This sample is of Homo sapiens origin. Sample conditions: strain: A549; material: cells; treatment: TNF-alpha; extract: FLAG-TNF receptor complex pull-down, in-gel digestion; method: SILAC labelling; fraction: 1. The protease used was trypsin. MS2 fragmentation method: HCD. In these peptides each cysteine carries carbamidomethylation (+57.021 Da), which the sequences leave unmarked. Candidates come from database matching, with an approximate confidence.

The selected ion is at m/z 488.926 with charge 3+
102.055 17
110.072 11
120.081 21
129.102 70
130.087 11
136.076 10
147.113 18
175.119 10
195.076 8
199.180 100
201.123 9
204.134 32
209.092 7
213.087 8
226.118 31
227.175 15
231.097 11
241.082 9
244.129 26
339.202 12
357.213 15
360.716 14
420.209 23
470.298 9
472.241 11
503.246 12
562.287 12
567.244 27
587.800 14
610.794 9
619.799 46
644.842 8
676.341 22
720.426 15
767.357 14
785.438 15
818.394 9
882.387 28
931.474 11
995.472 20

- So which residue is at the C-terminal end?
  Lysine, symbol K.

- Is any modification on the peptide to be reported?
  Yes, it is modified: oxidation on M9.

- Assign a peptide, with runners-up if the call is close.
  1) LIDKLDSLM[Oxidation]SEGK: very strong, 99%

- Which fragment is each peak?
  [(147.113, "y1"), (204.134, "y2"), (420.209, "y4"), (567.244, "y5"), (767.357, "y7"), (882.387, "y8"), (995.472, "y9"), (562.287, "y10(2+)"), (619.799, "y11(2+)"), (676.341, "y12(2+)"), (227.175, "b2"), (470.298, "b4"), (785.438, "b7"), (129.102, "y1-H2O"), (130.087, "y1-NH3"), (503.246, "y5-CH4SO"), (818.394, "y8-CH4SO"), (931.474, "y9-CH4SO"), (587.800, "y11-CH4SO(2+)"), (610.794, "y11-H2O(2+)"), (199.180, "a2"), (201.123, "internal SL"), (244.129, "internal DK"), (357.213, "internal IDK"), (472.241, "internal DKLD"), (102.055, "imm(E)")]

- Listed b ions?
  b2, b4 and b7.

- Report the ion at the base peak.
  Ion: a2. m/z: 199.180. Corresponds to the first 2 residues (LI), charge 1+, minus CO.